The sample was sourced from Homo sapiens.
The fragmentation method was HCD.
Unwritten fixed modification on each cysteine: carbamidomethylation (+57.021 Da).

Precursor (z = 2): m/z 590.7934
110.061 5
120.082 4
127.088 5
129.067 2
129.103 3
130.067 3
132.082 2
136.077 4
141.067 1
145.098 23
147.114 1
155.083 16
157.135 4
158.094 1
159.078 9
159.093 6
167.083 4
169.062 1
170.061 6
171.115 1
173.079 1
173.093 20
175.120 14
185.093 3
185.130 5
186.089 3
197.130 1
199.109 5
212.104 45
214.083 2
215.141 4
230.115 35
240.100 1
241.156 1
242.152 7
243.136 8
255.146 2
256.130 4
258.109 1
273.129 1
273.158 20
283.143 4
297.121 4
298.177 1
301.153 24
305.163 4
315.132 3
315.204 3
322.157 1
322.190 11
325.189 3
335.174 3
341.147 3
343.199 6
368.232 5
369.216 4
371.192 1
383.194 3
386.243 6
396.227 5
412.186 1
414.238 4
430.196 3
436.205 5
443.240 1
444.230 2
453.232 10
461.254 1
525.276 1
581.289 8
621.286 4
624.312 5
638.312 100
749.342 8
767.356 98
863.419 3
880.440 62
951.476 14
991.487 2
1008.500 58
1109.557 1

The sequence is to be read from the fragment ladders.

The uncharged mass of the precursor at m/z 590.7934 (2+) is 1179.572 Da.

y-ion ladder, read starting at the C-terminus, from H2O plus a proton (19.018):
y1 175.120: +156.102 = R
y2 322.190: +147.070 = F
y3 453.232: +131.042 = M
y4 581.289: +128.057 = Q
y5 638.312: +57.023 = G
y6 767.356: +129.044 = E
y7 880.440: +113.084 = L/I
y8 951.476: +71.036 = A
y9 1008.500: +57.024 = G
y10 1109.557: +101.057 = T
What remains between the final y ion and the whole peptide (MH+)? 71.02 = A

With a proton (1.007) as the starting point, the b ladder from the N-terminus reads:
b2 173.093: +172.086 = possibly A + T (order not shown)
b3 230.115: +57.022 = G
b4 301.153: +71.038 = A
b5 414.238: +113.085 = L/I

The sequence assigned to this spectrum is ATGALEGQMFR, and its computed mass is 1179.571 Da. The ladders do not distinguish L from I.

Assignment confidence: very strong
What each peak is: 120.082 (imm F), 129.067 (GA internal), 141.067 (TG-H2O internal), 145.098 (a2), 155.083 (b2-H2O), 157.135 (AL-CO internal), 158.094 (y1-NH3), 159.078 (TG internal), 173.093 (b2), 175.120 (y1), 185.130 (AL internal), 186.089 (GQ internal), 212.104 (b3-H2O), 215.141 (LE-CO internal), 230.115 (b3), 242.152 (GAL internal), 243.136 (LE internal), 273.158 (a4), 283.143 (b4-H2O), 297.121 (EGQ-H2O internal), 301.153 (b4), 305.163 (y2-NH3), 315.132 (EGQ internal), 322.190 (y2), 343.199 (TGAL internal), 371.192 (GALE internal), 386.243 (a5), 396.227 (b5-H2O), 414.238 (b5), 436.205 (y3-NH3), 453.232 (y3), 525.276 (b6-H2O), 581.289 (y4), 621.286 (y5-NH3), 638.312 (y5), 749.342 (y6-H2O), 767.356 (y6), 863.419 (y7-NH3), 880.440 (y7), 951.476 (y8), 1008.500 (y9), 1109.557 (y10)